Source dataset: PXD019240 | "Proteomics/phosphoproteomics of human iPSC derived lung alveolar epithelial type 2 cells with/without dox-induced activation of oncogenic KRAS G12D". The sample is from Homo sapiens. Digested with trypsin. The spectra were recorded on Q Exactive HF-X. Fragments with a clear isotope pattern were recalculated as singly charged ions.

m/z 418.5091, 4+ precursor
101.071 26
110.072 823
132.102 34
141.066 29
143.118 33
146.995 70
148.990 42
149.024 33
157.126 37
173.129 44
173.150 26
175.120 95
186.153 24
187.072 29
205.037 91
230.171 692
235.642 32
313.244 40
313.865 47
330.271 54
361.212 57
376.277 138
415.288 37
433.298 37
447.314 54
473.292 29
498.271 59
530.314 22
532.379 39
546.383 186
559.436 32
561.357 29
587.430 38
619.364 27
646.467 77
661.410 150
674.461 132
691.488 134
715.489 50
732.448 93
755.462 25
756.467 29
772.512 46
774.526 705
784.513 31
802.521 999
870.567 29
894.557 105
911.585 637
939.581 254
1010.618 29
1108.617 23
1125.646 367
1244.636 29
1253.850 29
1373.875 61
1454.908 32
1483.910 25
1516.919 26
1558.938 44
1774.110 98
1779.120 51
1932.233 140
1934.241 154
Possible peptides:
#1 (tmt)-K(tmt)SQHADK(tmt)GL | 99%
Calculated mass: 1670.0084 Da
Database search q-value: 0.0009
Species: Homo sapiens
Neutral mass: 1670.007 Da
Peak identities: {"101.071": "imm(Q)", "110.072": "imm(H)", "132.102": "y1", "187.072": "int(AD)", "230.171": "tag ion", "313.865": "b4^3", "415.288": "int(K(tmt)G)", "473.292": "int(DK(tmt))", "530.314": "int(DK(tmt)G)", "546.383": "y3", "559.436": "a1", "587.430": "b1", "646.467": "a2", "661.410": "y4", "674.461": "b2", "732.448": "y5", "774.526": "a3", "784.513": "b3-18", "802.521": "b3", "911.585": "a4", "939.581": "b4", "1010.618": "b5", "1108.617": "b6-17", "1125.646": "b6"}